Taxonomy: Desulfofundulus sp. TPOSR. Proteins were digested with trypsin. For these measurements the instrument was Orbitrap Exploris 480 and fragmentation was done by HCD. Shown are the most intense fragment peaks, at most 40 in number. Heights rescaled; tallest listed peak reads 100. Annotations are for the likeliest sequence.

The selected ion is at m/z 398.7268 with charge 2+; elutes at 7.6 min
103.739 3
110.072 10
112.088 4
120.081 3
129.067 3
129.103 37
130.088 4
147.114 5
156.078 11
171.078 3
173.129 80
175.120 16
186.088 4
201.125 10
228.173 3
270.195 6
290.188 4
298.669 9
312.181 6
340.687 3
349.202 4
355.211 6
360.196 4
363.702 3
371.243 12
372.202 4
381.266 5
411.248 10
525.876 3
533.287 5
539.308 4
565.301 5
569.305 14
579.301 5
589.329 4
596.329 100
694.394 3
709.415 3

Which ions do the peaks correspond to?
{"y1 +R": 175.120, "y2 +H": 312.181, "y3 +V": 411.248, "y4 +Q": 539.308, "y5 +G": 596.329, "y5++": 298.669, "y6 +I": 709.415, "y6++": 355.211, "b2 +SI": 201.125, "y5-NH3": 579.301, "a2": 173.129, "int(GQ)": 186.088, "immonium H": 110.072, "immonium R-NH3": 112.088}

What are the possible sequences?
SIGQVHR
Match probability: 99%

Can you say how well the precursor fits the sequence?
The mass error is +4.9 ppm, as the calculated m/z is 398.7248.

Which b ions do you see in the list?
b2.

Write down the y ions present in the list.
y1, y2, y3, y4, y5 and y6.